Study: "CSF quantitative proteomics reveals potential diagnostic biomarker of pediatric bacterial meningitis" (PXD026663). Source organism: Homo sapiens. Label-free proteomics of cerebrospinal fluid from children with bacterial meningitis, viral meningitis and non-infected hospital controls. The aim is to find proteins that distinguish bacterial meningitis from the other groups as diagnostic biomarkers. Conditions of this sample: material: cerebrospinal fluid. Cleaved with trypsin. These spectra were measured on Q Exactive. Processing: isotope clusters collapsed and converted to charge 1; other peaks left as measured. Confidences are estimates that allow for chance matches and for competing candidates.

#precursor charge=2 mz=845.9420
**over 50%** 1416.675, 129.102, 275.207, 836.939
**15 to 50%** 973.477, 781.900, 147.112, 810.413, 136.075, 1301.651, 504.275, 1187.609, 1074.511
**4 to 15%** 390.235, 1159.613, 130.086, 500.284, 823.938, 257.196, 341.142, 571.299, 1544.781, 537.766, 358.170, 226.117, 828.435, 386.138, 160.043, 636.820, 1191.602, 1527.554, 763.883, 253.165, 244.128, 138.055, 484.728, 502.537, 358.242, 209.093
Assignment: LRTEGD[-18.0106]GVYTLNDKK (0.85)
Formula: C73H119N21O25 | Error: +0.5 ppm | Intensity explained: 82% | Cleavages seen: 8 of 14 | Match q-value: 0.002
Labelled peaks:
| m/z | ion |
|---|---|
| 1416.675 | b13 |
| 129.102 | y1-18 |
| 275.207 | y2 |
| 836.939 | p-18^2 |
| 973.477 | b9 |
| 147.112 | y1 |
| 810.413 | b8 |
| 136.075 | immonium Y |
| 1301.651 | b12 |
| 504.275 | y4 |
| 1187.609 | b11 |
| 390.235 | y3 |
| 1159.613 | a11 |
| 130.086 | y1-17 |
| 500.284 | b4 |
| 257.196 | y2-18 |
| 1544.781 | b14 |
| 537.766 | b10^2 |
| 358.170 | internal NDK |
| 1191.602 | y11 |
| 763.883 | b14-18^2 |
| 253.165 | b2-17 |
| 244.128 | internal DK |